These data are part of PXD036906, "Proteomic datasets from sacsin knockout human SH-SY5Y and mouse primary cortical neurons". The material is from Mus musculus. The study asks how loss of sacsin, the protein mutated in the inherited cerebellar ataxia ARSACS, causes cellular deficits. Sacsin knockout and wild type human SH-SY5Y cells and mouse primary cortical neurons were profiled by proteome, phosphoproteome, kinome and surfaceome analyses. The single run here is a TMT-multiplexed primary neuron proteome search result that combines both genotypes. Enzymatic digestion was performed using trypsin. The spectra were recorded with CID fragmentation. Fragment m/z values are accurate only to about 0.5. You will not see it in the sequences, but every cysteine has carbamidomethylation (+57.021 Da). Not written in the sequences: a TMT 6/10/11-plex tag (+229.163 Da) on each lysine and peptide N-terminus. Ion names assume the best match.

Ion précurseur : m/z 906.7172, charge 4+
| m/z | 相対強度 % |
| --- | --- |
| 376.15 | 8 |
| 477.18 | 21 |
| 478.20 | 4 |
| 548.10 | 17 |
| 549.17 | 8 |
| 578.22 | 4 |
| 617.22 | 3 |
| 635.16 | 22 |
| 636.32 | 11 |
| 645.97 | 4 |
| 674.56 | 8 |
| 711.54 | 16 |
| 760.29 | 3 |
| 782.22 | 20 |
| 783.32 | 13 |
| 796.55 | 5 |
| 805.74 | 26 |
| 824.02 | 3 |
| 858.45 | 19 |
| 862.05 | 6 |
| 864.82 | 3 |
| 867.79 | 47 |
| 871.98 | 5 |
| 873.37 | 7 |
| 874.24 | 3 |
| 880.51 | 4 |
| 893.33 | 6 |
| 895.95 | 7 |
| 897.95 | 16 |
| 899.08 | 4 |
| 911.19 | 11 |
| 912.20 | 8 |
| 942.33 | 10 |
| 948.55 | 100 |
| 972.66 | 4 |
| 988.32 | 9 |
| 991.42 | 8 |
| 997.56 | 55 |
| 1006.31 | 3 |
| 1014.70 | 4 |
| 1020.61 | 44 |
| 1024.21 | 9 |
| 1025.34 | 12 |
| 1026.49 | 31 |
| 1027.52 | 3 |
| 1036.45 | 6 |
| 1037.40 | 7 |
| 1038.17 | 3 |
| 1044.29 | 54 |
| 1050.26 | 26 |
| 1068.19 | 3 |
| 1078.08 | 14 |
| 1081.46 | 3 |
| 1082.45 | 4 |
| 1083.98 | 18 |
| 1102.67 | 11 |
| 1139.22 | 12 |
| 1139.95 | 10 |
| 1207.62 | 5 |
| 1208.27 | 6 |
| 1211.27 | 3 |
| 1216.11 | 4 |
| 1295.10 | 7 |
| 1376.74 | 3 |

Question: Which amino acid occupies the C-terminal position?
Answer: Lysine (K)

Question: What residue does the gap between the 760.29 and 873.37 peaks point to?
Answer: Spacing 113.08 -> leucine or isoleucine (L/I), residue mass 113.08.

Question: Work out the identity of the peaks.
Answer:
376.15: y1
477.18: y2
548.10: y3
635.16: y4
782.22: y5
911.19: y6
1024.21: y7
760.29: b6
873.37: b7
1025.34: b17^2
1081.46: b18^2
1139.22: b19^2
1207.62: b20^2
867.79: b21^3
1026.49: b25^3
617.22: y4-H2O
893.33: y6-H2O
1006.31: y7-H2O
997.56: y24-H2O^3 or b24^3
478.20: y2 isotope
549.17: y3 isotope
636.32: y4 isotope
874.24: b7 isotope
912.20: y6 isotope

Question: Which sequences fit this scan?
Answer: IATTSGLYGTNLMEHTEIDHWLEFSATK, 99%

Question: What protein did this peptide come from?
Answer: Bifunctional glutamate/proline--tRNA ligase (Eprs1, Q8CGC7), residues 61 to 88.

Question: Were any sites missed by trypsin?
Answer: No site was missed.

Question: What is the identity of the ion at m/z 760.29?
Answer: The peak at m/z 760.29 belongs to b6, i.e. the first 6 residues (IATTSG), charge 1+.

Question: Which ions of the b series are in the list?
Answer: b6, b7, b17, b18, b19, b20, b21 and b25.